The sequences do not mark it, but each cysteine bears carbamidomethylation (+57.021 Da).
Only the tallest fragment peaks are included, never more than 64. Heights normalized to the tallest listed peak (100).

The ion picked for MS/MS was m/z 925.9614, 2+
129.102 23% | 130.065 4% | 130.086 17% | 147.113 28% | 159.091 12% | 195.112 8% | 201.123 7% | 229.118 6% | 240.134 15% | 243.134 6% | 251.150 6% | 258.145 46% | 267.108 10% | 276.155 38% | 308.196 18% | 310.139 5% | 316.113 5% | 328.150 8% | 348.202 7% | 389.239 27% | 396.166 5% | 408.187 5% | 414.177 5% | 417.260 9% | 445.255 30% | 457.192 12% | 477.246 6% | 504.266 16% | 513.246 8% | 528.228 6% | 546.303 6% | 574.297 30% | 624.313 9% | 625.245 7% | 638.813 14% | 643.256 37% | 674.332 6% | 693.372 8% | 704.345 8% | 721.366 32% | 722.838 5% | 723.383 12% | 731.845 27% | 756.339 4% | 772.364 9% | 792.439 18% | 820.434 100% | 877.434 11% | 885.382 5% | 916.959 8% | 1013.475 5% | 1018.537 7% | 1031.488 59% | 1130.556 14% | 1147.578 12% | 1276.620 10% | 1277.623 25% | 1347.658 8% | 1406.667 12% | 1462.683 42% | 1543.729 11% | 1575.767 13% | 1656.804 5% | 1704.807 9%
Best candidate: PPLHEFVPTEEADIEK
P(correct): 99%
Other contenders: none in contention
Modified residues: none; Formula: C84H127N19O28; Intensity explained: 95%; Cleavages seen: 14 of 15; Precursor neutral mass: 1849.908 Da; Specificity: one end was not made by the enzyme; Order not shown by the fragments: P8-T9
Matched peaks: 147.113 = y1; 276.155 = y2; 389.239 = y3; 504.266 = y4; 704.345 = y6; 1031.488 = y9; 1130.556 = y10; 1277.623 = y11; 1406.667 = y12; 1543.729 = y13; 772.364 = y13(2+); 1656.804 = y14; 877.434 = y15(2+); 195.112 = b2; 308.196 = b3; 445.255 = b4; 574.297 = b5; 721.366 = b6; 820.434 = b7; 1018.537 = b9; 1147.578 = b10; 1276.620 = b11; 638.813 = b11(2+); 1347.658 = b12; 674.332 = b12(2+); 1462.683 = b13; 731.845 = b13(2+); 1575.767 = b14; 1704.807 = b15; 129.102 = y1-H2O; 130.086 = y1-NH3; 258.145 = y2-H2O; 1013.475 = y9-H2O; 722.838 = b13-H2O(2+); 417.260 = a4; 546.303 = a5; 693.372 = a6; 792.439 = a7; 916.959 = precursor-H2O(2+); 201.123 = DI-CO internal; 229.118 = DI internal; 243.134 = IE internal; 251.150 = LH internal; 267.108 = HE internal; 310.139 = PTE-H2O internal; 316.113 = EAD internal; 328.150 = PTE internal; 348.202 = PLH internal; 396.166 = HEF-H2O internal; 414.177 = HEF internal; 457.192 = PTEE internal; 477.246 = PLHE internal; 513.246 = HEFV internal; 528.228 = PTEEA internal; 624.313 = PLHEF internal; 643.256 = PTEEAD internal; 723.383 = PLHEFV internal

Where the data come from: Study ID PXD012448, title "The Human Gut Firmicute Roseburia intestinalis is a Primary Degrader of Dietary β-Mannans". The sample was obtained from Roseburia intestinalis L1-82. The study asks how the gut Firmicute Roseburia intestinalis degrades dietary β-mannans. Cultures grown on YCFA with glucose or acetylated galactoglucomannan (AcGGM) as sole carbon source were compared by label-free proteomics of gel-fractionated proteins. Experimental condition: strain: L1-82; genome: PRJNA30005; medium: YCFA with 0.5% glucose; time: mid-exponential phase. The peptides come from proteins digested with trypsin. MS/MS on Q Exactive, fragmentation by HCD.